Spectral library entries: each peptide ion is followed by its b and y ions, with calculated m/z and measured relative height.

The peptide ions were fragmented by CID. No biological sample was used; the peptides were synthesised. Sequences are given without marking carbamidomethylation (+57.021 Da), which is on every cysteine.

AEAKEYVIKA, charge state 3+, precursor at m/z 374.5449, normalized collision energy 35
200.613 2 b4++
201.087 18 b2+
218.150 2 y2+
297.186 15 y5++
331.234 18 y3+
346.666 8 b6++
396.200 4 b7++
425.755 2 y7++
430.302 6 y4+
461.274 100 y8++
516.790 8 b9++
525.795 13 y9++
529.262 1 b5+
692.325 4 b6+

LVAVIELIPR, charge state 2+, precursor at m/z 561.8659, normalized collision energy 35
175.119 5 y1+
213.160 25 b2+
272.172 83 y2+
284.197 33 b3+
314.195 1 y5++
370.737 4 y6++
383.265 40 b4+
385.256 79 y3+
420.271 3 y7++
455.790 13 y8++
496.349 30 b5+
498.340 27 y4+
505.324 5 y9++
625.392 22 b6+
627.382 62 y5+
738.476 64 b7+
740.466 100 y6+
839.535 26 y7+
851.560 82 b8+
910.572 88 y8+
948.613 2 b9+
1009.640 2 y9+

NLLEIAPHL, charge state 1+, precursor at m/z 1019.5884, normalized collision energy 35
341.218 5 b3+
366.214 100 y3+
437.251 23 y4+
470.261 17 b4+
550.335 17 y5+
583.345 12 b5+
654.382 21 b6+
679.377 13 y6+
751.435 4 b7+
792.461 16 y7+
888.494 55 b8+
905.545 6 y8+